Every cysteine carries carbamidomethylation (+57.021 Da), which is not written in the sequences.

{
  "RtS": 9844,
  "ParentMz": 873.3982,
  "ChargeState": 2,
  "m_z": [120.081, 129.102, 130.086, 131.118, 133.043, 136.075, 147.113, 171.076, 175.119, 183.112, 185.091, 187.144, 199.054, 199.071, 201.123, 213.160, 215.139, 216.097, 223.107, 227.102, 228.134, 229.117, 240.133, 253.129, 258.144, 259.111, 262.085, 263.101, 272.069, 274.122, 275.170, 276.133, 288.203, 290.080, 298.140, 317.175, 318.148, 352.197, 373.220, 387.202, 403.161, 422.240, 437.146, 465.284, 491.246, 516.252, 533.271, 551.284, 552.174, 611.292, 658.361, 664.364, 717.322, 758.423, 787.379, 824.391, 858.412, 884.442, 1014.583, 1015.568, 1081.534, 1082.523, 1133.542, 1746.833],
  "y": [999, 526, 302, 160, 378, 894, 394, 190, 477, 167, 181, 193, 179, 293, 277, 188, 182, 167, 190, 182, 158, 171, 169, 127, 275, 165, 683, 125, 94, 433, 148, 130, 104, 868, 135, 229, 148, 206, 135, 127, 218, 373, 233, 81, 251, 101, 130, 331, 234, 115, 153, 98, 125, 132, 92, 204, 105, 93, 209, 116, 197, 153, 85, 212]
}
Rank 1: CEFDLGSICIEFQK 99%
Theoretical neutral mass: 1744.7800 Da
Backbone bonds with an ion: 10 of 13
Protein match: Annexin (A0A3Q0KHN3)
Position in protein: 310-323
Species: Schistosoma mansoni
Precursor neutral mass: 1744.782 Da
Ions assigned: {"imm(F)": 120.08, "b(2)": 290.08, "a(2)": 262.09, "y(1)-H2O": 129.10, "y(1)": 147.11, "a(1)": 133.04, "y(3)": 422.24, "y(4)": 551.28, "y(1)-NH3": 130.09, "y(2)-NH3": 258.14, "b(4)": 552.17, "b(3)": 437.15, "int. CIE": 403.16, "y(6)": 824.39, "y(9)": 1081.53, "y(2)": 275.17, "y(4)-H2O": 533.27, "int. ICI": 387.20, "y(5)": 664.36, "b(2)-H2O": 272.07}

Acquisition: The biological source of the sample is Schistosoma mansoni. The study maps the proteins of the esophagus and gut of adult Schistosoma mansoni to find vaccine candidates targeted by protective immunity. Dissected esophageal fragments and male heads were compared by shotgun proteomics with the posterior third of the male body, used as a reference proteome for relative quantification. Sample details: material: male head; time: adult, 45 days after mouse infection; sex: male. The digest was prepared with trypsin.